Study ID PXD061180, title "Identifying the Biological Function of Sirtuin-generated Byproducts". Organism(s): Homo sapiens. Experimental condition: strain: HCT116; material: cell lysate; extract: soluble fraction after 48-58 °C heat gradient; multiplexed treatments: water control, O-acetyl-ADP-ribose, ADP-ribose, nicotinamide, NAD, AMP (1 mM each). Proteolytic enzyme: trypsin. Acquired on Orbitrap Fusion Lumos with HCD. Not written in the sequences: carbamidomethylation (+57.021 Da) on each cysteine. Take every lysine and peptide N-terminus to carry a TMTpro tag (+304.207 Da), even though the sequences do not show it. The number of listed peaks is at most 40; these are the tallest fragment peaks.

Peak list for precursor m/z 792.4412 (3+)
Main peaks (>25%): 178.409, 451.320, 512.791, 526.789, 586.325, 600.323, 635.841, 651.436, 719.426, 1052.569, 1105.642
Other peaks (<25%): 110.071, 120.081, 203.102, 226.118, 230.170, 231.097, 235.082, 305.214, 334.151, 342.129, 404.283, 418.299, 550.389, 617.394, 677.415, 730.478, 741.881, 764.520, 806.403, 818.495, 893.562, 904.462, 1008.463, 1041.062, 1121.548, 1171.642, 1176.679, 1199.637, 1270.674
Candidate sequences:
1. VSLDVN[-17.0265]HFAPDELTVK (likely, 75%)
Precursor neutral mass: 2374.302 Da
What each peak is: 451.320 y1, 550.389 y2, 651.436 y3, 764.520 y4, 893.562 y5, 1105.642 y7, 1176.679 y8, 404.283 b1, 719.426 b4, 818.495 b5, 1052.569 b7, 526.789 b7²⁺, 1199.637 b8, 600.323 b8²⁺, 1270.674 b9, 635.841 b9²⁺, 741.881 b11²⁺, 806.403 b12²⁺, 904.462 b14-H2O²⁺, 1171.642 a8, 235.082 internal N[-17.0265]H, 334.151 internal VN[-17.0265]H, 342.129 internal PDE, 110.071 Imm-H, 120.081 Imm-F, 305.214 tag ion